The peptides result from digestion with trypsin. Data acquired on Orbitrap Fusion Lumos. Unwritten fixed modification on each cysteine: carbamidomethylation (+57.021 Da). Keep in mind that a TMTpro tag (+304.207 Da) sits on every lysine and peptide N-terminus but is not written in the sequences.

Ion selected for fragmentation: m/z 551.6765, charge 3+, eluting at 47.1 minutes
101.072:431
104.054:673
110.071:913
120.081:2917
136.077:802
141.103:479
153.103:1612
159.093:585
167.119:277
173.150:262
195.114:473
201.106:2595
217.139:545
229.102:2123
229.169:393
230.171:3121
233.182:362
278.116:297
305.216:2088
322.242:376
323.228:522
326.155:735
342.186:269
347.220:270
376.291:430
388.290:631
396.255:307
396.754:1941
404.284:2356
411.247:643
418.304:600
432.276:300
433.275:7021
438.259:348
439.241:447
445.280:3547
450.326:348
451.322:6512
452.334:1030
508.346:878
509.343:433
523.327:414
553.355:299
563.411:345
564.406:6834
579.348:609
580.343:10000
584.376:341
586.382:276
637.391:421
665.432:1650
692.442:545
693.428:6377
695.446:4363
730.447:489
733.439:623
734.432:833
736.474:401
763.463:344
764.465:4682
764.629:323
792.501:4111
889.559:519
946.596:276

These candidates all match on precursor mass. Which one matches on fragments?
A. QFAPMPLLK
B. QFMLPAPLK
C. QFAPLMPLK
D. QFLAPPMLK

Which one? D, QFLAPPMLK. b and y ions with a match: 4 for A, 4 for B, 6 for C and 11 for D.

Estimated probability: 99%
Annotated peaks: 580.343 -> b2, 433.275 -> b1, 564.406 -> y2, 451.322 -> y1, 693.428 -> b3, 764.465 -> b4, 695.446 -> y3, 792.501 -> y4, 445.280 -> y5++, 120.081 -> imm F, 201.106 -> internal PM-CO, 229.102 -> internal PM, 305.216 -> whole tag, 396.754 -> y4++, 665.432 -> a3, 326.155 -> internal PPM, 104.054 -> imm M, 889.559 -> y5, 195.114 -> internal PP, 439.241 -> internal PPML, 101.072 -> imm Q, 736.474 -> a4, 167.119 -> internal PP-CO, 342.186 -> internal PML